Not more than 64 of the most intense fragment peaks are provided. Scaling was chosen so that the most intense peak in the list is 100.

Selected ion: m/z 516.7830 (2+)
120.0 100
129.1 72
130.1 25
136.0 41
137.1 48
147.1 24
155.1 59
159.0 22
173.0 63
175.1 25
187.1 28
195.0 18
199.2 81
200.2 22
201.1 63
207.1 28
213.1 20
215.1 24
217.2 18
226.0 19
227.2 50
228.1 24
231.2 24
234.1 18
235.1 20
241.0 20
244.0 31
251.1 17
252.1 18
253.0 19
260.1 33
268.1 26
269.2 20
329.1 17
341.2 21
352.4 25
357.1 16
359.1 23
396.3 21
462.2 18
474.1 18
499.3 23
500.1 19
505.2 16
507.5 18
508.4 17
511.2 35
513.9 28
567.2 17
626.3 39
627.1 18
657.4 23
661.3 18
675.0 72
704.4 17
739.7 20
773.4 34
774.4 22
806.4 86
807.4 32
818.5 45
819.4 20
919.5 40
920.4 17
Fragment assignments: y1 147.1, y2 260.1, y4 462.2, y6 704.4, y7 818.5, y8 919.5, b2 215.1, b3 329.1, b7 773.4, y1-H2O 129.1, y3-H2O 357.1, a2 187.1, b7 13C 774.4, y7 13C 819.4, y8 13C 920.4
Proposed peptides:
  LTNEISDLK [0.98]
Modified residues: none
Formula: C44H77N11O17
Monoisotopic mass: 1031.5499 Da
Precursor error: +1.5 ppm
Explained intensity: 22%
Cleavages seen: 6 of 8
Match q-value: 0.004
Source protein: Protein MLP2 (MLP2, P40457)
Taxon: Saccharomyces cerevisiae
Neutral mass: 1031.551 Da

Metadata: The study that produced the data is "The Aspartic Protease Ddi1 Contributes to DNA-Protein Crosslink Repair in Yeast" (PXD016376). Species: Saccharomyces cerevisiae. Sample conditions: material: chromatin fraction. Protease for the digest: trypsin. Precursors were fragmented using HCD; instrument: Orbitrap Fusion. Expect fragment mass errors of up to 0.5 m/z.